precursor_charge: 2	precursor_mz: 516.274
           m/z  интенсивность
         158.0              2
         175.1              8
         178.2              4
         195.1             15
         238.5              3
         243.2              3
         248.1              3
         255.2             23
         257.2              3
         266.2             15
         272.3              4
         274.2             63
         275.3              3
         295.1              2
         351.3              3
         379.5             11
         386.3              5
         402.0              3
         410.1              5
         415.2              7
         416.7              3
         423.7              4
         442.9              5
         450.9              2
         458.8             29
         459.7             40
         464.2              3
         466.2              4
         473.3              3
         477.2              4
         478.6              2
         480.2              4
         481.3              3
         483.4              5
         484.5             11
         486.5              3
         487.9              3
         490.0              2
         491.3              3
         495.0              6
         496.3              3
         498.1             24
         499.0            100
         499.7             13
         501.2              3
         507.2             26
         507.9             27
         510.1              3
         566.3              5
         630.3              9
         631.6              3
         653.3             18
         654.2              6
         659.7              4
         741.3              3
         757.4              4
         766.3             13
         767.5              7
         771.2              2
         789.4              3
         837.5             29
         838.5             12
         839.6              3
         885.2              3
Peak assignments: 653.3 = y6, 766.3 = y7, 837.5 = y8, 195.1 = b2, 266.2 = b3, 466.2 = b5, 757.4 = b8, 257.2 = y2-18, 477.2 = y4-18, 248.1 = b3-18, 351.3 = a4, 507.2 = prec-18^2, 654.2 = y6 iso1, 838.5 = y8 iso1
Peptide call: GHALSAGYQK [0.99]
Elemental formula: C45H70N14O14
Calculated monoisotopic mass: 1030.5196 Da
Bonds covered: 5 of 9
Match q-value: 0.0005

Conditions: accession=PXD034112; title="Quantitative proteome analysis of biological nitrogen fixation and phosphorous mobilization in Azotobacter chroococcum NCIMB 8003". Sample details: organism: Azotobacter chroococcum; strain: NCIMB 8003; material: cells. Cleavage enzyme: trypsin. MS/MS on Orbitrap Fusion, fragmentation by CID. Fragments were measured at unit resolution, so match them within 0.5 m/z.